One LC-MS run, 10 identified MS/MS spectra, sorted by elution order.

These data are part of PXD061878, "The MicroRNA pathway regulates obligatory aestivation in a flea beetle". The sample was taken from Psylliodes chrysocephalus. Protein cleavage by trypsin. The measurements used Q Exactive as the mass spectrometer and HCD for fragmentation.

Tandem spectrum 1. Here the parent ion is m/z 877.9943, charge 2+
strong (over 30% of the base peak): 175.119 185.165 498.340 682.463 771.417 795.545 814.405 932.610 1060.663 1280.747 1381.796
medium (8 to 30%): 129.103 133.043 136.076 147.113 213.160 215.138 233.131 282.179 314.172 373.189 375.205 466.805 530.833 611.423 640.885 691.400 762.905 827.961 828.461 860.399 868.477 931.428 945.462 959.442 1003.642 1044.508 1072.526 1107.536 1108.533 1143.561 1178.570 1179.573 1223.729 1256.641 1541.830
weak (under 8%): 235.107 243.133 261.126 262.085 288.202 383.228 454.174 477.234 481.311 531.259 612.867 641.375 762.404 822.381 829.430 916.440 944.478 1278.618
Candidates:
1) VIC(+57.02)TGYGAHIALPILR as its M+1 isotope (confident, 99%)
Monoisotopic mass: 1752.9709 Da
Bonds covered: 14 of 15
Neutral mass: 1753.974 Da (M+1 peak)
Assigned peaks: 133.043 -> imm C(cam); 136.076 -> imm Y; 175.119 -> y1; 185.165 -> a2; 213.160 -> b2; 262.085 -> int C(+57.02)T; 282.179 -> int ALP; 288.202 -> y2; 373.189 -> b3; 466.805 -> y8 2+; 481.311 -> y4-NH3; 498.340 -> y4; 530.833 -> y10 2+; 531.259 -> b5; 611.423 -> y5; 682.463 -> y6; 691.400 -> y13 2+; 762.404 -> y14-H2O 2+; 762.905 -> y14-NH3 2+; 771.417 -> y14 2+; 795.545 -> y7; 822.381 -> b8; 827.961 -> y15 2+; 828.461 -> y15 2+ isotope; 932.610 -> y8; 959.442 -> b9; 1003.642 -> y9; 1060.663 -> y10; 1072.526 -> b10; 1143.561 -> b11; 1223.729 -> y11; 1256.641 -> b12; 1280.747 -> y12; 1381.796 -> y13; 1541.830 -> y14

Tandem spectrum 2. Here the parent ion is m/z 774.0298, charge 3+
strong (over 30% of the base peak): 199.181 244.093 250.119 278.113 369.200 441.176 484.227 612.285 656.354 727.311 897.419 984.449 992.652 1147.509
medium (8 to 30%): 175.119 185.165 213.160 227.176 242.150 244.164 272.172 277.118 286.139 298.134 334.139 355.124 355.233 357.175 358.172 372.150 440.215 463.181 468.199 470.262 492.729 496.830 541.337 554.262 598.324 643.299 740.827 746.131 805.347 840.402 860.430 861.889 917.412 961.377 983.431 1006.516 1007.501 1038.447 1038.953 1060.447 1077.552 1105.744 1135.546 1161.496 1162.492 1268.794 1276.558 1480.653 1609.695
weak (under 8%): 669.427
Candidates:
1) LLQDQIEGFEYSGIDQN(+0.98)GHR (confident, 99%)
Monoisotopic mass: 2319.0768 Da
Bonds covered: 16 of 19
Neutral mass: 2319.068 Da
Assigned peaks: 175.119 -> y1; 199.181 -> a2; 227.176 -> b2; 242.150 -> int LQ; 244.093 -> int QD; 277.118 -> int FE; 286.139 -> int GID; 298.134 -> y5-NH3 2+; 334.139 -> int EGF; 355.233 -> b3; 357.175 -> int LQD; 369.200 -> y3; 372.150 -> int QDQ; 463.181 -> int EGFE; 470.262 -> b4; 484.227 -> y4; 492.729 -> y9 2+; 598.324 -> b5; 612.285 -> y5; 727.311 -> y6; 740.827 -> y13 2+; 805.347 -> y14 2+; 840.402 -> y7; 861.889 -> y15 2+; 897.419 -> y8; 917.412 -> y16-NH3 2+; 983.431 -> y17 2+; 984.449 -> y9; 1038.447 -> y18-H2O 2+; 1038.953 -> y18-NH3 2+; 1147.509 -> y10; 1276.558 -> y11; 1480.653 -> y13; 1609.695 -> y14

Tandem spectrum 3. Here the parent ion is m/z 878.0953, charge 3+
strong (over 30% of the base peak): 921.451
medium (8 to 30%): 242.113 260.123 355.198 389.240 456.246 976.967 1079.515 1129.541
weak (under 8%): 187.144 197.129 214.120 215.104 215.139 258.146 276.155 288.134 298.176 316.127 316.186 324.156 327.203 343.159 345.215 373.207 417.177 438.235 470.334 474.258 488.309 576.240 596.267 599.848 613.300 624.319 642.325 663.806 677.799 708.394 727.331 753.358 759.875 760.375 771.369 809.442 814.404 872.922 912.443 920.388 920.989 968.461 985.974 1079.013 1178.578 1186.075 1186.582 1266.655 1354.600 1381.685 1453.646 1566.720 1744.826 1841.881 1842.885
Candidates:
1) SATLTWEPPEHDGGTEITGYVLEK as its M+2 isotope (confident, 99%)
Monoisotopic mass: 2629.2548 Da
Bonds covered: 14 of 23
Neutral mass: 2631.264 Da (M+2 peak)
Assigned peaks: 187.144 -> int TL-CO; 197.129 -> int TL-H2O; 215.139 -> int TL; 242.113 -> b3-H2O; 258.146 -> y2-H2O; 260.123 -> b3; 276.155 -> y2; 288.134 -> int TW; 298.176 -> int TLT-H2O; 316.127 -> int WE; 316.186 -> int TLT; 324.156 -> int EPP; 345.215 -> a4; 355.198 -> b4-H2O; 373.207 -> b4; 389.240 -> y3; 417.177 -> int TWE; 456.246 -> b5-H2O; 474.258 -> b5; 488.309 -> y4; 576.240 -> int PPEHD; 642.325 -> b6-H2O; 708.394 -> y6; 759.875 -> y14 2+; 760.375 -> y14 2+ isotope; 771.369 -> b7-H2O; 809.442 -> y7; 872.922 -> y16 2+; 912.443 -> y17-H2O 2+; 921.451 -> y17 2+; 976.967 -> y18-H2O 2+; 985.974 -> y18 2+; 1079.013 -> y19 2+; 1079.515 -> y19 2+ isotope; 1129.541 -> y20 2+; 1186.075 -> y21 2+; 1186.582 -> y21 2+ isotope; 1266.655 -> y12; 1381.685 -> y13; 1744.826 -> y16; 1841.881 -> y17; 1842.885 -> y17 isotope

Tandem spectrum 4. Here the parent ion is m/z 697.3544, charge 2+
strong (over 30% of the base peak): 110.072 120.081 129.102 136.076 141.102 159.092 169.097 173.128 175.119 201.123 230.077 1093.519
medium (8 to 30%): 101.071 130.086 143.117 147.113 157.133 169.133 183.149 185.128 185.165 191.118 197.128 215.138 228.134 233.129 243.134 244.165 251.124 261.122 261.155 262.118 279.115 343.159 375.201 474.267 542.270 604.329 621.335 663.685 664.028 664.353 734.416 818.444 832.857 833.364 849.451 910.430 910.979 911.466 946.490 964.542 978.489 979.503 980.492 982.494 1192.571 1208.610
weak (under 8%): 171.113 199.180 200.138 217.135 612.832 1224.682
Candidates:
1) SLVDEDIFVAER as its M+1 isotope (confident, 99%)
Monoisotopic mass: 1391.6933 Da
Bonds covered: 9 of 11
Neutral mass: 1392.694 Da (M+1 peak)
Assigned peaks: 120.081 -> imm F; 173.128 -> a2; 175.119 -> y1; 201.123 -> b2; 375.201 -> y3; 474.267 -> y4; 621.335 -> y5; 734.416 -> y6; 849.451 -> y7; 978.489 -> y8; 1093.519 -> y9; 1192.571 -> y10

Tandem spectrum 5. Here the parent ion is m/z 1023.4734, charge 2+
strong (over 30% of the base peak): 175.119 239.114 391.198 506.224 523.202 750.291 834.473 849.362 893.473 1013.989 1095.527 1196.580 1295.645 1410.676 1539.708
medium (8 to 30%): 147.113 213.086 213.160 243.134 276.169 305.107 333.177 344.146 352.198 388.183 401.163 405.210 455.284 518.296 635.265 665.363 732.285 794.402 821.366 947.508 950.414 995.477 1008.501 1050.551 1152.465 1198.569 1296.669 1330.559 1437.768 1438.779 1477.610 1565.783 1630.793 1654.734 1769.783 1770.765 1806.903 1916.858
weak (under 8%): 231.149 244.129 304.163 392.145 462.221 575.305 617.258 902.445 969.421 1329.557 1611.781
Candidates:
1) KFDDEDVTSDVEFLTER as its M+1 isotope (confident, 99%)
Monoisotopic mass: 2043.9273 Da
Bonds covered: 16 of 16
Neutral mass: 2044.932 Da (M+1 peak)
Assigned peaks: 175.119 -> y1; 276.169 -> b2; 304.163 -> y2; 344.146 -> int EDV; 388.183 -> y3-NH3; 391.198 -> b3; 405.210 -> y3; 506.224 -> b4; 518.296 -> y4; 617.258 -> b5-H2O; 635.265 -> b5; 665.363 -> y5; 732.285 -> b6-H2O; 750.291 -> b6; 794.402 -> y6; 821.366 -> a7; 849.362 -> b7; 893.473 -> y7; 950.414 -> b8; 1008.501 -> y8; 1095.527 -> y9; 1152.465 -> b10; 1196.580 -> y10; 1295.645 -> y11; 1410.676 -> y12; 1539.708 -> y13; 1654.734 -> y14; 1769.783 -> y15; 1916.858 -> y16

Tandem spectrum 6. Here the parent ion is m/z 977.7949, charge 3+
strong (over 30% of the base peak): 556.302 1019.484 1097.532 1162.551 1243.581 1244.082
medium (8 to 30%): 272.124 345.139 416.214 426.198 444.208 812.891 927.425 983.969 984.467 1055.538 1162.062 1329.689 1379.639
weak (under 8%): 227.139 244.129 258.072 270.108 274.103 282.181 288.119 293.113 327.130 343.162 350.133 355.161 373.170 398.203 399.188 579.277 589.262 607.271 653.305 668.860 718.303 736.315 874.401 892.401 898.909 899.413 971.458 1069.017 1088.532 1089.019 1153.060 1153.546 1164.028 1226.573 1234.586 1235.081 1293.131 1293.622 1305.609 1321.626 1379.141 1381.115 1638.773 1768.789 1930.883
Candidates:
1) ATDGVYEGVAIGGDRYPGTTFMDHIMR as its M+2 isotope (confident, 99%)
Monoisotopic mass: 2928.3535 Da
Bonds covered: 14 of 26
Neutral mass: 2930.363 Da (M+2 peak)
Assigned peaks: 270.108 -> b3-H2O; 272.124 -> int DGV; 274.103 -> int TDG; 288.119 -> b3; 293.113 -> int YE; 327.130 -> b4-H2O; 343.162 -> int IGGD; 345.139 -> b4; 350.133 -> int YEG; 373.170 -> int TDGV; 416.214 -> a5; 426.198 -> b5-H2O; 444.208 -> b5; 556.302 -> y4; 579.277 -> a6; 589.262 -> b6-H2O; 607.271 -> b6; 653.305 -> y11 2+; 718.303 -> b7-H2O; 736.315 -> b7; 812.891 -> b16 2+; 874.401 -> b9-H2O; 892.401 -> b9; 898.909 -> y15 2+; 899.413 -> y15 2+ isotope; 927.425 -> y16 2+; 971.458 -> prec-NH3 3+; 983.969 -> y17 2+; 984.467 -> y17 2+ isotope; 1019.484 -> y18 2+; 1069.017 -> y19 2+; 1088.532 -> y20-H2O 2+; 1089.019 -> y20-NH3 2+; 1097.532 -> y20 2+; 1153.546 -> y21-NH3 2+; 1162.062 -> y21 2+; 1234.586 -> y22-H2O 2+; 1235.081 -> y22-NH3 2+; 1243.581 -> y22 2+; 1244.082 -> y22 2+ isotope; 1293.131 -> y23 2+; 1293.622 -> y23 2+ isotope; 1305.609 -> b14; 1321.626 -> y24 2+; 1379.141 -> y25 2+; 1379.639 -> y25 2+ isotope

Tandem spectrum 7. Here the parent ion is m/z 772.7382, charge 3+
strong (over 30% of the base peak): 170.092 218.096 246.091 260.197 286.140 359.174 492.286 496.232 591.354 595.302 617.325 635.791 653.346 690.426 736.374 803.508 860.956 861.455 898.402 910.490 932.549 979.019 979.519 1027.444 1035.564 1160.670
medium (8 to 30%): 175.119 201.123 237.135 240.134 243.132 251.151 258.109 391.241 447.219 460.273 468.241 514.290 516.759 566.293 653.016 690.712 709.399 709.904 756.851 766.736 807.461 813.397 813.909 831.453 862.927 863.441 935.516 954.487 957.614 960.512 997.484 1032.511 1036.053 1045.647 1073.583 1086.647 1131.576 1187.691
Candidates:
1) NMIHVSTDEKDLELVVTMIK as its M+1 isotope (confident, 99%)
Monoisotopic mass: 2314.1913 Da
Bonds covered: 15 of 19
Neutral mass: 2315.193 Da (M+1 peak)
Assigned peaks: 201.123 -> int VT; 218.096 -> a2; 237.135 -> int HV; 243.132 -> int LE; 246.091 -> b2; 251.151 -> int IH; 260.197 -> y2; 359.174 -> b3; 391.241 -> y3; 468.241 -> a4; 492.286 -> y4; 496.232 -> b4; 591.354 -> y5; 595.302 -> b5; 635.791 -> b11 2+; 653.016 -> y17 3+; 653.346 -> y17 3+ isotope; 690.426 -> y6; 690.712 -> y18 3+; 709.399 -> y12 2+; 709.904 -> y12 2+ isotope; 756.851 -> b13 2+; 766.736 -> prec-NH3 3+; 803.508 -> y7; 813.397 -> b14 2+; 860.956 -> y15 2+; 861.455 -> y15 2+ isotope; 862.927 -> b15 2+; 898.402 -> b8; 910.490 -> y16 2+; 932.549 -> y8; 954.487 -> b17-NH3 2+; 979.019 -> y17 2+; 979.519 -> y17 2+ isotope; 1027.444 -> b9; 1035.564 -> y18 2+; 1045.647 -> y9; 1160.670 -> y10

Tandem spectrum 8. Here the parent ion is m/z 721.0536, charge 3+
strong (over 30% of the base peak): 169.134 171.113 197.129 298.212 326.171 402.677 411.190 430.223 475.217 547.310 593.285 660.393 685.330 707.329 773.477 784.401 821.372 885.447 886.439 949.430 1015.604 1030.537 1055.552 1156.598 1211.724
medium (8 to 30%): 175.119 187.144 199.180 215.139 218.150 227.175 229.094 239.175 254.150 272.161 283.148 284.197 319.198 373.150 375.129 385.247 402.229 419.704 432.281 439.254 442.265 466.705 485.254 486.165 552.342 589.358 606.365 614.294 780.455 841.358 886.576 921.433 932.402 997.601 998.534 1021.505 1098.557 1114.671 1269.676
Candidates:
1) RC(+57.02)IYNNQPVELLLDLTAK as its M+1 isotope (confident, 99%)
Monoisotopic mass: 2159.1409 Da
Bonds covered: 13 of 17
Neutral mass: 2160.139 Da (M+1 peak)
Assigned peaks: 169.134 -> int PV-CO; 187.144 -> int LT-CO; 197.129 -> int PV; 199.180 -> int LL-CO; 215.139 -> int LT; 218.150 -> y2; 227.175 -> int LL; 229.094 -> int NN; 319.198 -> y3; 326.171 -> int PVE; 402.229 -> a3; 402.677 -> b6-NH3 2+; 411.190 -> b6 2+; 430.223 -> b3; 432.281 -> y4; 439.254 -> int PVEL; 466.705 -> b7-NH3 2+; 475.217 -> b7 2+; 547.310 -> y5; 552.342 -> int PVELL; 593.285 -> b4; 606.365 -> y11 2+; 660.393 -> y6; 707.329 -> b5; 773.477 -> y7; 821.372 -> b6; 921.433 -> a7; 932.402 -> b7-NH3; 949.430 -> b7; 997.601 -> y9-H2O; 1015.604 -> y9; 1114.671 -> y10; 1211.724 -> y11

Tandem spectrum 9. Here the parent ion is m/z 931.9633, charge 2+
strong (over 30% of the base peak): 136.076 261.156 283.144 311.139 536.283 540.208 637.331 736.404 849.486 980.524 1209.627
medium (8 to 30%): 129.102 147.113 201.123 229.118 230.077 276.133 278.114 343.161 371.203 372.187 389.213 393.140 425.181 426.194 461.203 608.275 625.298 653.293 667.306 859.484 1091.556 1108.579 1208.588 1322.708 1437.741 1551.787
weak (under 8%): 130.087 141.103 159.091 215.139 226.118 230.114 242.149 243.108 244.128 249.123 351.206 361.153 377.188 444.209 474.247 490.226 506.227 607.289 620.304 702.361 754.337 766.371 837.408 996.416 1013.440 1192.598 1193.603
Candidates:
1) FYNDLTQMLVTFQNK as its M+1 isotope (confident, 99%)
Monoisotopic mass: 1860.9080 Da
Bonds covered: 13 of 14
Neutral mass: 1861.912 Da (M+1 peak)
Assigned peaks: 129.102 -> y1-H2O; 130.087 -> y1-NH3; 136.076 -> imm Y; 147.113 -> y1; 201.123 -> int VT; 215.139 -> int LT; 229.118 -> int DL; 230.077 -> int ND; 230.114 -> int TQ; 243.108 -> int QN; 244.128 -> y2-NH3; 249.123 -> int TF; 261.156 -> y2; 276.133 -> int FQ; 278.114 -> int YN; 283.144 -> a2; 311.139 -> b2; 343.161 -> int NDL; 361.153 -> int TQM; 371.203 -> y3-H2O; 372.187 -> y3-NH3; 389.213 -> y3; 393.140 -> int YND; 425.181 -> b3; 444.209 -> int NDLT; 506.227 -> int YNDL; 536.283 -> y4; 540.208 -> b4; 620.304 -> y5-NH3; 625.298 -> a5; 637.331 -> y5; 653.293 -> b5; 736.404 -> y6; 754.337 -> b6; 849.486 -> y7; 980.524 -> y8; 996.416 -> b8-NH3; 1013.440 -> b8; 1091.556 -> y9-NH3; 1108.579 -> y9; 1192.598 -> y10-NH3; 1193.603 -> y10-NH3 isotope; 1209.627 -> y10; 1322.708 -> y11; 1437.741 -> y12; 1551.787 -> y13

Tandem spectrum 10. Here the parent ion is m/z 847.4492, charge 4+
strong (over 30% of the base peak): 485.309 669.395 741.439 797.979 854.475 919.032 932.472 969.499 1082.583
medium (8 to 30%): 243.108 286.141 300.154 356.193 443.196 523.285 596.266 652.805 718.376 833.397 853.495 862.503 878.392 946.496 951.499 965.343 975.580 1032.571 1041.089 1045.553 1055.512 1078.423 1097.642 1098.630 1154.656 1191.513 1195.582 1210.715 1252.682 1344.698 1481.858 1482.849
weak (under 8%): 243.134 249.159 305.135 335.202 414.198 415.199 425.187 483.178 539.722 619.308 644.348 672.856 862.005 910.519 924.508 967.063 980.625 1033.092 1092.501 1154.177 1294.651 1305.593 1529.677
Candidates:
1) AVDSSAC(+57.02)NC(+57.02)LLLMLNQIGTITESIKAHLLAK as its M+2 isotope (fairly confident, 90%)
Monoisotopic mass: 3383.7615 Da
Bonds covered: 12 of 30
Neutral mass: 3385.768 Da (M+2 peak)
Assigned peaks: 286.141 -> b3; 356.193 -> int LNQ; 741.439 -> y14 2+; 797.979 -> y15 2+; 853.495 -> y16-NH3 2+; 862.005 -> y16 2+; 862.503 -> y16 2+ isotope; 910.519 -> y17-NH3 2+; 919.032 -> y17 2+; 965.343 -> b9; 967.063 -> y18-NH3 2+; 975.580 -> y18 2+; 980.625 -> y9; 1032.571 -> y19-NH3 2+; 1041.089 -> y19 2+; 1078.423 -> b10; 1097.642 -> y20 2+; 1154.177 -> y21 2+; 1191.513 -> b11; 1210.715 -> y11; 1481.858 -> y14; 1482.849 -> y14 isotope